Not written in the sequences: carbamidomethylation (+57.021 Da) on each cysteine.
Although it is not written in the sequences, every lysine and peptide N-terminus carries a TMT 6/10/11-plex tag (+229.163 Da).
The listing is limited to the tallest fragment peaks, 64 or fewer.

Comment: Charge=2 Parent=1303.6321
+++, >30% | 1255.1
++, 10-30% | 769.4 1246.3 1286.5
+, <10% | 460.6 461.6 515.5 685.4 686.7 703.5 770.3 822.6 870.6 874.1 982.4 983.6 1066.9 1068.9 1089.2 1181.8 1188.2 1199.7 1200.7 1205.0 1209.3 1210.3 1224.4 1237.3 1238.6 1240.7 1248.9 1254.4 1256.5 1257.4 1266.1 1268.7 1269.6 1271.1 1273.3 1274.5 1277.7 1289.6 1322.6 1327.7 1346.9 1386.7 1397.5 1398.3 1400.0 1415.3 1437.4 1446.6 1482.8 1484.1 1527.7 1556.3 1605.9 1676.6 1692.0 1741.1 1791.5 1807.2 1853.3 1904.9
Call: DVATSPISPTENNT[Phospho]TPPDALTR (speculative, 30%) or DVATSPIS[Phospho]PTENNTTPPDALTR (speculative, 30%) or DVATSPISPTENNTT[Phospho]PPDALTR (speculative, 25%) or DVATSPISPT[Phospho]ENNTTPPDALTR (speculative, 5%)
The site of the modification is ambiguous.
From protein: Serine/threonine-protein kinase PAK 1 (Pak1, O88643) | Measured neutral mass: 2605.250 Da
Peak labels for the first candidate: y4 460.6, y7 769.4, y8 870.6, b3 515.5, b5 703.5, b11 1327.7, y11-H3PO4 1181.8, b5-H2O 685.4, b8-H2O 982.4, parent-H3PO4++ 1255.1, y4 isotope 461.6, y7 isotope 770.3

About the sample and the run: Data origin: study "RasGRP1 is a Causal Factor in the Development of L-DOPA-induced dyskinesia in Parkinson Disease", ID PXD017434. Organism: Mus musculus. The sample: material: striatum; treatment: L-DOPA; extract: phosphopeptide enrichment (Fe-NTA). The enzyme used for digestion was trypsin. Fragmentation: CID; instrument: Orbitrap Fusion. Low-resolution MS/MS; allow 0.5 m/z on fragment masses.